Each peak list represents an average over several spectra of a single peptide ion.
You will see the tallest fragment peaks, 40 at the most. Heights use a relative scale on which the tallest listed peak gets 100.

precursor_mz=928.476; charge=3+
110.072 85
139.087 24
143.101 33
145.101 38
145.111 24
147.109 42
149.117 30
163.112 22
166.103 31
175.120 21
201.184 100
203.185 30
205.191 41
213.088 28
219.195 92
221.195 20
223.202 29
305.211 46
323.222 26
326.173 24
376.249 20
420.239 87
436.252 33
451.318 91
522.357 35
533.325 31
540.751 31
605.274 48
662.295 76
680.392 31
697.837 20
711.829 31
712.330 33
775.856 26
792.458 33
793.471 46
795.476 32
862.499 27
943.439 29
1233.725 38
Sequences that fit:
* (itraq8)-MFAC(cam)EHENVQPDILC(cam)LAK(itraq8) 99%
Molecular formula: C107[13C]14H195N31[15N]2O35S3
Calculated mass: 2782.4066 Da
Bonds covered: 10 of 17
Taxon: Escherichia coli
Fragment matches: y1 (451.318), immonium H (110.072), b8^2 (662.295), b7^2 (605.274), cleaved tag (305.211), y8 (1233.725), y2 (522.357), b1 (436.252), b9^2 isotope (712.330), y4 (795.476), b9^2 (711.829), b6^2 (540.751), b5 (943.439), b10^2 (775.856), int PDI (326.173)

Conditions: The sample originates from Escherichia coli. Acquired with HCD fragmentation.